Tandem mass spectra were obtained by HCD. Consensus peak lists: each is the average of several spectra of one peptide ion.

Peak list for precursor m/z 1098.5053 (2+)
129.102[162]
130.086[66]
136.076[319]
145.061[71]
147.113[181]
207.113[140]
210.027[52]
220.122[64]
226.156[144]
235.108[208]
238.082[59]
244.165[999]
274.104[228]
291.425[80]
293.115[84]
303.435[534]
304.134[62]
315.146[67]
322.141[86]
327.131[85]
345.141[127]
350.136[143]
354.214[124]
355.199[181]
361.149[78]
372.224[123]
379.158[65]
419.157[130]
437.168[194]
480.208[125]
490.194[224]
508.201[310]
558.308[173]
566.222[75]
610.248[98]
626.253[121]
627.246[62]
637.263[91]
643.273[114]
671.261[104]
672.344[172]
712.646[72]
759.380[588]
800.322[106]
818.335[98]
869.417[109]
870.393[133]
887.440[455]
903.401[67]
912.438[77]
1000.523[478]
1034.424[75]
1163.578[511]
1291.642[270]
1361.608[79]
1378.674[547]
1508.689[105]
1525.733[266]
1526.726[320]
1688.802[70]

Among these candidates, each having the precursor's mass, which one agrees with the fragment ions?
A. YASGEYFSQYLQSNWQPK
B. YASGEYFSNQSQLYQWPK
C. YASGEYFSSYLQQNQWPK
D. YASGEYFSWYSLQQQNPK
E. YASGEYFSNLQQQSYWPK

YASGEYFSQYLQSNWQPK, candidate A.

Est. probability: 99%
Marked peaks:
ion	m/z
y1-H2O	129.102
y1-NH3	130.086
imm Y	136.076
internal-SG	145.061
y1	147.113
a2	207.113
y2-H2O	226.156
b2	235.108
y2	244.165
internal-SGE	274.104
internal-EY	293.115
b3-H2O	304.134
internal-WQ	315.146
b3	322.141
internal-ASGE	345.141
internal-GEY	350.136
y3-H2O	354.214
y3-NH3	355.199
b4-H2O	361.149
y3	372.224
b4	379.158
internal-SGEY	437.168
a5	480.208
b5-H2O	490.194
b5	508.201
y4	558.308
a6	643.273
b6	671.261
y5	672.344
y6	759.380
b7-H2O	800.322
b7	818.335
y7-H2O	869.417
y7	887.440
y8	1000.523
y9	1163.578
y10	1291.642
y11	1378.674
y12	1525.733
y12 M+1	1526.726
y13	1688.802